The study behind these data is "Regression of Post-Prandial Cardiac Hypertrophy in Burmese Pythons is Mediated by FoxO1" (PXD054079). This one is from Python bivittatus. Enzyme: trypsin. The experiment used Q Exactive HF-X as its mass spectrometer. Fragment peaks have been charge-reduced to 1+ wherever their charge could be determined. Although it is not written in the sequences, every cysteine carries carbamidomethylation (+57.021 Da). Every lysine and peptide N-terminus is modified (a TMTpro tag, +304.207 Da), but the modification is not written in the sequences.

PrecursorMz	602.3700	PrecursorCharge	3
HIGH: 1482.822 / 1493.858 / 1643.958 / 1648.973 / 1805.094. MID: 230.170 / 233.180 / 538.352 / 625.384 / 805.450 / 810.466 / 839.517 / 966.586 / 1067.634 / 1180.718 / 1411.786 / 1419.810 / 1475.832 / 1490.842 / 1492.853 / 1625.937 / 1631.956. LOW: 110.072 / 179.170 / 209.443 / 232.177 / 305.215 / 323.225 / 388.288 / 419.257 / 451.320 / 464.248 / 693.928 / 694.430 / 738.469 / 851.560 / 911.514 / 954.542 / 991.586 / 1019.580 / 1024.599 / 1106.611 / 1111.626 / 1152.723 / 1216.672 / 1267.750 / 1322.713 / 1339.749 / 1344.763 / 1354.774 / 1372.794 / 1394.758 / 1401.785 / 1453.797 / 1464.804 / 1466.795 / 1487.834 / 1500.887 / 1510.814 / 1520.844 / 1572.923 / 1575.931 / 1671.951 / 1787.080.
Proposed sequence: NKDTISSK, 99%
Theoretical neutral mass: 1804.0876 Da | Explained intensity: 30% | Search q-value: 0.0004 | Protein match: Serum albumin B-like (LOC112542815, A0A9F5J8J5) | Measured neutral mass: 1804.088 Da | Stretches of unproven order: none
Fragment ions: 451.320 [y1], 538.352 [y2], 625.384 [y3], 738.469 [y4], 839.517 [y5], 954.542 [y6], 693.928 [y7 2+], 419.257 [b1], 851.560 [b2], 966.586 [b3], 1067.634 [b4], 1180.718 [b5], 1267.750 [b6], 1354.774 [b7], 1152.723 [a5], 1805.094 [precursor], 305.215 [cleaved tag], 694.430 [y7 2+ iso1]